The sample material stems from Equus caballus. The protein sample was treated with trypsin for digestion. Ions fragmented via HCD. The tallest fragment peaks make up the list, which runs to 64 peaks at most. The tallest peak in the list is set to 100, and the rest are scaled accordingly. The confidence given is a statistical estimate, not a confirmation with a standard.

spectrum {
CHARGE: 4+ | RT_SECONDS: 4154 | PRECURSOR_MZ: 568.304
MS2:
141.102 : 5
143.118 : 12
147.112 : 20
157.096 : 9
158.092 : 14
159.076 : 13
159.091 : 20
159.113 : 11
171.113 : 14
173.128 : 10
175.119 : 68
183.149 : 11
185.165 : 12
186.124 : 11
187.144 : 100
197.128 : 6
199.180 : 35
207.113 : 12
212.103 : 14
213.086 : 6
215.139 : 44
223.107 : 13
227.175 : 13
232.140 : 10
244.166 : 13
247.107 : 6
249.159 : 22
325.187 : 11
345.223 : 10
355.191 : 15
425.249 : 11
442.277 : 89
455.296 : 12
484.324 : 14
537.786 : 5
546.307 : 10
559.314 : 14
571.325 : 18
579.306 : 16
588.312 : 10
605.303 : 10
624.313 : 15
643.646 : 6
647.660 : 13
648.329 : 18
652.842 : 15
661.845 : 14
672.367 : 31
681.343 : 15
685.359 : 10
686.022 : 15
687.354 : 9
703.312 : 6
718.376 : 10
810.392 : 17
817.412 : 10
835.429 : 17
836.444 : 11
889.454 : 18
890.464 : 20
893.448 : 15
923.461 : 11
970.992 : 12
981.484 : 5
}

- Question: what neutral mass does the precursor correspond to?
  Multiplying (m/z − 1.00728) by 4 gives a neutral mass of 2269.187 Da.

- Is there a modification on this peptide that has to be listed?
  Modifications to report: none.

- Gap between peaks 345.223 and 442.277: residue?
  The distance between the peaks is 97.054, which fits the residue mass of proline (P), 97.053.

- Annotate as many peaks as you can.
  a2 at 143.12 | y1-NH3 at 158.09 | b2 at 171.11 | y1 at 175.12 | y2 at 232.14 | y3 at 345.22 | y4-NH3 at 425.25 | y4 at 442.28 | b5 at 455.30 | b11²⁺ at 537.79 | y5 at 571.33 | b12-H2O²⁺ at 579.31 | b12²⁺ at 588.31 | b13-H2O²⁺ at 652.84 | b13²⁺ at 661.85 | y6 at 672.37 | y7-H2O at 817.41 | y7 at 835.43

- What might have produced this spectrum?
  - IGGKVPAHQDATFLYTEPLGR - secure

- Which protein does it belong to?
  Nucleoporin NUP188 (NUP188, A0A9L0RLN4), residues 230 to 250.